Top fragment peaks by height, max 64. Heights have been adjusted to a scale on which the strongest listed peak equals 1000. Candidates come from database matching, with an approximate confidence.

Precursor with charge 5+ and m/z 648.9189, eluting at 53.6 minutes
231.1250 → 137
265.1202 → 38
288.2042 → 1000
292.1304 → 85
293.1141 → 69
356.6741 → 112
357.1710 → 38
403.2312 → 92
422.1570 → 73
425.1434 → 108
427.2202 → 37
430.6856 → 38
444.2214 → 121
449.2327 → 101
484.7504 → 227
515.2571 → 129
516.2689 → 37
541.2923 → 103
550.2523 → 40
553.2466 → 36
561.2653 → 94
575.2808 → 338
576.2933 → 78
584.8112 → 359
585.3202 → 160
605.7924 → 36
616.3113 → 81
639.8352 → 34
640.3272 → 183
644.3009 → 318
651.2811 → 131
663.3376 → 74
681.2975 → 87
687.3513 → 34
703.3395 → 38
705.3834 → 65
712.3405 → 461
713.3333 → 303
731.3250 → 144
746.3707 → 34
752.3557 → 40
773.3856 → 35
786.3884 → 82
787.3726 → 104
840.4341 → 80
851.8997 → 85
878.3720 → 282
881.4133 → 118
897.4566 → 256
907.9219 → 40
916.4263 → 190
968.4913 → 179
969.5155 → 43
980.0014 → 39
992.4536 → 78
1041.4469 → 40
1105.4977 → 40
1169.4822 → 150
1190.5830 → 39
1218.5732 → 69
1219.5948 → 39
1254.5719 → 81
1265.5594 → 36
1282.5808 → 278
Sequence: SRAEAESM(ox)YQIKYEELQSLAGKHGDDLR, probability 0.99
Mods: oxidation on M8 | Molecular formula: C137H218N40O49S | Calculated monoisotopic mass: 3239.5517 Da | Explained intensity: 79% | Bond coverage: 19 of 27 | From protein: Keratin, type II cytoskeletal 8 (KRT8, P05787) | Position in protein: 274-301 | Observed mass: 3239.558 Da
Interpreted peaks: [(265.12, "int. YE-CO"), (288.20, "y_2"), (292.13, "int. YQ"), (293.11, "int. YE"), (356.67, "y_6^2"), (357.17, "b_7-H2O^2"), (403.23, "y_3"), (422.16, "int. YEE"), (425.14, "int. HGDD"), (430.69, "b_8-H2O^2"), (444.22, "b_4"), (449.23, "y_8^2"), (484.75, "y_9^2"), (515.26, "b_5"), (541.29, "y_10^2"), (550.25, "int. KYEE"), (575.28, "y_5"), (576.29, "y_11-NH3^2"), (584.81, "y_11^2"), (616.31, "a_6"), (639.84, "y_12-H2O^2"), (640.33, "y_12-NH3^2"), (644.30, "b_6"), (705.38, "y_13^2"), (712.34, "y_6"), (713.33, "b_7-H2O"), (787.37, "b_13^2"), (840.43, "y_7"), (851.90, "b_14^2"), (878.37, "b_8"), (897.46, "y_8"), (916.43, "b_15^2"), (968.49, "y_9"), (980.00, "y_17^2"), (1041.45, "b_9"), (1105.50, "b_10-CH4SO"), (1169.48, "b_10"), (1218.57, "b_11-CH4SO"), (1265.56, "b_11-NH3"), (1282.58, "b_11")]

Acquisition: Source species: Homo sapiens. The sample: material: cultured colon cancer cells; method: Q Exactive LC-MS/MS. Protease used: trypsin. For these spectra the fragmentation method was HCD.